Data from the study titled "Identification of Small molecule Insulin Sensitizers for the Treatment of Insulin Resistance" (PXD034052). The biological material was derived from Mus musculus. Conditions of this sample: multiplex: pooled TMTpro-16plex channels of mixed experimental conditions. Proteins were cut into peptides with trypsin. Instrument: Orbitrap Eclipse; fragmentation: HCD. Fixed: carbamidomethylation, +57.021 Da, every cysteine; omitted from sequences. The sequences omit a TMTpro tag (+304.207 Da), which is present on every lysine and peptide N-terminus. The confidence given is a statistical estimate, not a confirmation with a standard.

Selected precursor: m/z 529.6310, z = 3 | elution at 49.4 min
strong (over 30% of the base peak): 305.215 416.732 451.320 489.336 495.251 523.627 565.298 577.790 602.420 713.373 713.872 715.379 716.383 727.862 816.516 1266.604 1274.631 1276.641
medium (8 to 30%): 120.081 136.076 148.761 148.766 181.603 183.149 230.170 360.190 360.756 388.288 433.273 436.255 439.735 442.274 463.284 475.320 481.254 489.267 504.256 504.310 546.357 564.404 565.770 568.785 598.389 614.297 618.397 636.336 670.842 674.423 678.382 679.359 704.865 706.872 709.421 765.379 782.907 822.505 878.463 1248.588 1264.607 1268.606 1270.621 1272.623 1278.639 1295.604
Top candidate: GIAYIEFK plus a calcium ion in place of two protons (+37.947 Da), site not determined
Match confidence: highly likely, 90%
From protein: Nucleolin (Ncl, P09405)
Neutral mass: 1585.871 Da
Labelled peaks: 451.320 (y1); 598.389 (y2); 765.379 (y3); 878.463 (y4); 439.735 (y4++); 475.320 (b2); 546.357 (b3); 709.421 (b4); 822.505 (b5); 523.627 (prec-H2O+++); 120.081 (F immonium); 136.076 (Y immonium); 305.215 (intact tag)